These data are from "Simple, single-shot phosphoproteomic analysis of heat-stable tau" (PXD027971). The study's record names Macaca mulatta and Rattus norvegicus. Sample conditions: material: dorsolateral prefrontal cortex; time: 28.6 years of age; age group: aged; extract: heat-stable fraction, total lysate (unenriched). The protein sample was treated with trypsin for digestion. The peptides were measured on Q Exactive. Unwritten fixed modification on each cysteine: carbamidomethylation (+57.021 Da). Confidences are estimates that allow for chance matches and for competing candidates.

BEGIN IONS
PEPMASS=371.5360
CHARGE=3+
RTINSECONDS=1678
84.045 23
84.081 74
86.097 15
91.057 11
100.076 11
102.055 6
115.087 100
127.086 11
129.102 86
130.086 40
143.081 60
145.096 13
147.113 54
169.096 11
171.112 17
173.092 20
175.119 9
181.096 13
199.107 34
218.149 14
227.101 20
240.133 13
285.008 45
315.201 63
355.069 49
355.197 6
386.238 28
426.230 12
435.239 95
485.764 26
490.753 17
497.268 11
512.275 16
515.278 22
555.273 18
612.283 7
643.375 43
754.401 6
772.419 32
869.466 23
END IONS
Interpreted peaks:
115.09,a2
435.24,y8^2+
129.10,y1-18
84.08,Imm-K-17
315.20,y3
143.08,b2
147.11,y1
643.38,y6
130.09,y1-17
199.11,internal TP
772.42,y7
386.24,y4
485.76,y9^2+
869.47,y8
84.05,Imm-E-18
515.28,y5
227.10,internal PE
173.09,internal AT
555.27,internal PEKEA
171.11,internal TP-28
512.28,y10-18^2+
218.15,y2
145.10,internal AT-28
240.13,internal APA
181.10,internal TP-18
426.23,y8-18^2+
169.10,internal AP
497.27,y5-18
754.40,y7-18
355.20,internal PEK
102.06,Imm-E
Match: AATPEKEAPAK - very strong, 99%
Formula: C48H81N13O17; Monoisotopic mass: 1111.5873 Da; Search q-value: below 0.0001; Stretches of unproven order: none